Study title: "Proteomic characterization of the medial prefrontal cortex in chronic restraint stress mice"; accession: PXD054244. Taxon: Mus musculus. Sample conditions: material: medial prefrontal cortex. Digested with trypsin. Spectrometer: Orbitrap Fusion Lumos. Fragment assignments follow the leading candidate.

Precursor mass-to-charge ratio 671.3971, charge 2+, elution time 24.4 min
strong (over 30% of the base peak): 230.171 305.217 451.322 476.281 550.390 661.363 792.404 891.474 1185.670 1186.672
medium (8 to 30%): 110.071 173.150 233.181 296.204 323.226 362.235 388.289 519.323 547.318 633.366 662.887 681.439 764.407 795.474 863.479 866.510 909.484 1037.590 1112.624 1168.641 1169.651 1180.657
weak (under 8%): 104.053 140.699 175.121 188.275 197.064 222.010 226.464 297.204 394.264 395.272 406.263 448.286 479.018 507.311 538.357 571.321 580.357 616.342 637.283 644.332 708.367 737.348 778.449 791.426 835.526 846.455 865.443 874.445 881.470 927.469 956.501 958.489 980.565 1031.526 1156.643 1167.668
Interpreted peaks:
y1 451.32
y2 550.39
y3 681.44
y4 795.47
y5 866.51
y6 980.57
b1 362.24
b2 476.28
b3 547.32
b4 661.36
b5 792.40
b6 891.47
y4-NH3 778.45
b4-NH3 644.33
b6-NH3 874.45
a2 448.29
a3 519.32
a4 633.37
a5 764.41
a6 863.48
precursor-NH3++ 662.89
imm M 104.05
cleaved tag 305.22
Proposed peptides:
1) (tmtpro)-GNANMVK(tmtpro) - 99%
PTMs: a TMTpro tag on the N-terminus and a TMTpro tag on K7; Chemical formula: C45[13C]14H102N12[15N]4O16S; Backbone bonds with an ion: 6 of 6; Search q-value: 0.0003; Order taken from the database: none